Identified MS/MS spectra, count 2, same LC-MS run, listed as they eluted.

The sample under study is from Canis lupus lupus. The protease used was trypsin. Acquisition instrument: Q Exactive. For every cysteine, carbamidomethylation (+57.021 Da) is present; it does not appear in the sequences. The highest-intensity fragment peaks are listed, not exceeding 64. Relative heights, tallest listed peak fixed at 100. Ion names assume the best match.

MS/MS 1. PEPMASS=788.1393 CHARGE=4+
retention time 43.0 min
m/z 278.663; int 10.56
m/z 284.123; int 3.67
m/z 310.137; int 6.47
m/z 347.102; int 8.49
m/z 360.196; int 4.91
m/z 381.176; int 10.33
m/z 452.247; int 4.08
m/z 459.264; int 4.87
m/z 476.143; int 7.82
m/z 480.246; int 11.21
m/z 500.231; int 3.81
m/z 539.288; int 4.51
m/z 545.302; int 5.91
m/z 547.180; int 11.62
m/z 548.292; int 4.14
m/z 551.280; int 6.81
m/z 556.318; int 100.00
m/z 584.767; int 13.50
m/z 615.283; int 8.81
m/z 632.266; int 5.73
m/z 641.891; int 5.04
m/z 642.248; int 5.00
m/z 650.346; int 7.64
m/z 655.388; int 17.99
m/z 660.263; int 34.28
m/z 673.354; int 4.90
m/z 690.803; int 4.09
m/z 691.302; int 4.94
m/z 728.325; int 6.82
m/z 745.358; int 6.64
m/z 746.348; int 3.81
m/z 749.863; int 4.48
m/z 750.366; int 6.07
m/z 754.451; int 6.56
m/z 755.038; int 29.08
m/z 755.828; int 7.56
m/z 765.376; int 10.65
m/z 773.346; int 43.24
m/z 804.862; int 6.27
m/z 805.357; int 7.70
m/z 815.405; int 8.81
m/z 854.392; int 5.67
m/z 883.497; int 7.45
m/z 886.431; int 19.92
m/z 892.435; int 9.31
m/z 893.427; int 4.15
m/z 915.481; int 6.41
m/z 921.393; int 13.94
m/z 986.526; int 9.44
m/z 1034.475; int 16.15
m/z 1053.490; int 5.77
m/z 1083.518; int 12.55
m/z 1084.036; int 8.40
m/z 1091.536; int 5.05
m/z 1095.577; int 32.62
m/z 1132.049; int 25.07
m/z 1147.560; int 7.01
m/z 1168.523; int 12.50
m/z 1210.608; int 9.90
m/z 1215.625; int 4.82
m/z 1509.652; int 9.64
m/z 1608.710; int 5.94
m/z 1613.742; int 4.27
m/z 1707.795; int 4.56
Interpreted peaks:
ion	m/z
y5++	278.663
PDA internal	284.123
PPD internal	310.137
b3	347.102
y3	360.196
PPDA internal	381.176
y4	459.264
b4	476.143
PPDAV internal	480.246
y5-NH3	539.288
b5	547.180
y10++	548.292
PPDAVA internal	551.280
y5	556.318
a6	632.266
b6-H2O	642.248
y6	655.388
b6	660.263
y13++	749.863
y13++ 13C	750.366
y7	754.451
y21+++	755.038
b7	773.346
y8	883.497
b8	886.431
y16++	892.435
y20++	1083.518
y10	1095.577
y21++	1132.049
y11	1210.608
y14	1613.742
Rank 1: CGEEALIIPPDAVAVDCKDPDEVVPVGQR via the M+1 peak
Chance of being right: 99%
Elemental formula: C134H218N36O47S2; Order not shown by the fragments: C1-E3, P10-V13, A14-V15, C17-K18, P20-D21, G27-R29

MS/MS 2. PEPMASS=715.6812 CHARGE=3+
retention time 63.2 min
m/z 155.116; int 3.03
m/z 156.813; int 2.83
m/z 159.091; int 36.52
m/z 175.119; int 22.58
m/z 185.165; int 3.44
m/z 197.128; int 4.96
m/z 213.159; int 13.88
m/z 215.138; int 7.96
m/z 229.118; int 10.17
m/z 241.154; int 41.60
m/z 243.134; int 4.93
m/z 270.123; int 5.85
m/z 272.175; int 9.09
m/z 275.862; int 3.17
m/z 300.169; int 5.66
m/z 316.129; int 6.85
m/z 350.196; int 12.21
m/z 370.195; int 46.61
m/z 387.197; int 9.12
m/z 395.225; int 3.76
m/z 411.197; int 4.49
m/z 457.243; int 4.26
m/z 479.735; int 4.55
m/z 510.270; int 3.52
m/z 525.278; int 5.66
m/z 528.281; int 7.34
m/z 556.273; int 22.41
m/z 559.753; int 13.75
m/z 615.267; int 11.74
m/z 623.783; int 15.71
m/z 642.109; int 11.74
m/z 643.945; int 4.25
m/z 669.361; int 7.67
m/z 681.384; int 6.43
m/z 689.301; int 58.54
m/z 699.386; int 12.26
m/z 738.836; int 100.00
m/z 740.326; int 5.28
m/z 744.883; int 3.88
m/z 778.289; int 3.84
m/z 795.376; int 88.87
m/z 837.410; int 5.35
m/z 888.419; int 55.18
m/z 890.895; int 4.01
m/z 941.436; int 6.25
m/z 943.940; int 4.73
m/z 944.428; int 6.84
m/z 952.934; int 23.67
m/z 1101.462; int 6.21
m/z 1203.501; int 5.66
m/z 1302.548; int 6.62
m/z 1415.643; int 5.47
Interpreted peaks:
ion	m/z
immonium W	159.091
y1	175.119
a2	213.159
VE internal	229.118
b2	241.154
WI-CO internal	272.175
WI internal	300.169
EW internal	316.129
y6++	350.196
b3	370.195
y3	387.197
y9++	479.735
a4	528.281
b4	556.273
y10++	559.753
y11-NH3++	615.267
y11++	623.783
b5	669.361
y6-H2O	681.384
y12++	689.301
y6	699.386
y13++	738.836
y14++	795.376
y15++	888.419
y9-NH3	941.436
y16-H2O++	943.940
y16-NH3++	944.428
y16++	952.934
y10-NH3	1101.462
Rank 1: (+27.99)-LVEWIVMQCGSDVGRPDR
Chance of being right: 90%
Elemental formula: C91H145N27O29S2; From protein: Transgelin (TAGLN, A0A8C0RDD6); Order not shown by the fragments: L1-V2, G10-D12, V13-R15, P16-D17